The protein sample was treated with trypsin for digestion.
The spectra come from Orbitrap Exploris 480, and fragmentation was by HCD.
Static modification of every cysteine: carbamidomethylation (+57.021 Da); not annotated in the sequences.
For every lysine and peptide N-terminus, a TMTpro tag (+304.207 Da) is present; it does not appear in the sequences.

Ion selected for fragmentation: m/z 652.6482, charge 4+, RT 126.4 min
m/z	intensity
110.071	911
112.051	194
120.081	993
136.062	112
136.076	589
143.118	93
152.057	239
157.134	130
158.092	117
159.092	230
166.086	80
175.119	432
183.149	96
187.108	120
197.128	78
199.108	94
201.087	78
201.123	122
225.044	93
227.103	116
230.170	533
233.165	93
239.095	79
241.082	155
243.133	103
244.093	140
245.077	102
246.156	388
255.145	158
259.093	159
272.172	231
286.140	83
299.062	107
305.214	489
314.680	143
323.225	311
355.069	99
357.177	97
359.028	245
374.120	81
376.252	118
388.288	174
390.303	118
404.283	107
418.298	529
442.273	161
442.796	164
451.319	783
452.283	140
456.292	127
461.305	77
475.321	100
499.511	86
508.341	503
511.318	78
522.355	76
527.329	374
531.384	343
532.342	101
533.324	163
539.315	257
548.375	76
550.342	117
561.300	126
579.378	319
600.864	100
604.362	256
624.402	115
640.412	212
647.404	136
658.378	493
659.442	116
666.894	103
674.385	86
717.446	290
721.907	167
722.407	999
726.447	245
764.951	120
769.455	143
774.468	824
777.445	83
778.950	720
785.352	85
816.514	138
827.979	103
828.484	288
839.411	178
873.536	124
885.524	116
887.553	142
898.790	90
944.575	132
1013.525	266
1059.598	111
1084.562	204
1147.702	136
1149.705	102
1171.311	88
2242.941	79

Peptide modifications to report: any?
No, none to report.

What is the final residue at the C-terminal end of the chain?
Lysine (K)

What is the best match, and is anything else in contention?
FKSQTDQLVLIFAGK [confident]

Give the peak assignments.
F immonium at 120.081 | tag ion at 305.214 | internal-DQL at 357.177 | b2++ at 442.796 | y1 at 451.319 | b1 at 452.283 | y2 at 508.341 | b4++ at 550.342 | y3 at 579.378 | b5++ at 600.864 | b6++ at 658.378 | b7++ at 722.407 | y4 at 726.447 | b8++ at 778.950 | b9++ at 828.484

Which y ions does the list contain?
y1, y2, y3 and y4.

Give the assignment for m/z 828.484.
The identity of the m/z 828.484 peak is b9++: the first 9 residues (FKSQTDQLV), charge 2+.

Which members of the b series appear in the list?
b1, b2, b4, b5, b6, b7, b8 and b9.

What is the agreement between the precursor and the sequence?
Theory gives m/z 652.6477; the error is then +0.7 ppm.